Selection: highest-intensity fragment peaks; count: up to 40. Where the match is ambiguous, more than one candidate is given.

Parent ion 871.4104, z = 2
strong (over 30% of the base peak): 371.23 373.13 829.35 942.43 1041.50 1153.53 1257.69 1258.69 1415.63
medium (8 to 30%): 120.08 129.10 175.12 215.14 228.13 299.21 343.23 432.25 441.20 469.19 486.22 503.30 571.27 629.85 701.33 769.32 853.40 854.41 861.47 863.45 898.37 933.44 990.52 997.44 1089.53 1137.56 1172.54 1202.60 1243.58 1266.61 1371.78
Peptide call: VAGVGDAMVLGTDYSMR 90%
Modified residues: none
Formula: C73H120N20O25S2
Precursor mass error: -6.5 ppm
Matched intensity: 30%
Backbone bonds with an ion: 8 of 16
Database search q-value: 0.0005
Precursor neutral mass: 1740.806 Da
Order taken from the database: V1-G3, G5-D6, G11-M16
Fragment assignments:
ion	m/z
y1	175.12
b3	228.13
internal VLGT	371.23
b8	701.33
y7	829.35
y8	942.43
y9	1041.50
y10	1172.54
y11	1243.58
y13	1415.63
Likely interfering peptide: ITNFEM[Oxidation]ESSALAGLSR (2+), giving b2 215.14, y4 432.25, y5 503.30, y9 861.47, y10 990.52, y11 1137.56

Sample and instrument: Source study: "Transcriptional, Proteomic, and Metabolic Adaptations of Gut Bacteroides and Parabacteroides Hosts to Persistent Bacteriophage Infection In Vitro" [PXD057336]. Proteolysis was carried out with trypsin. Acquired on Orbitrap Exploris 480 with HCD.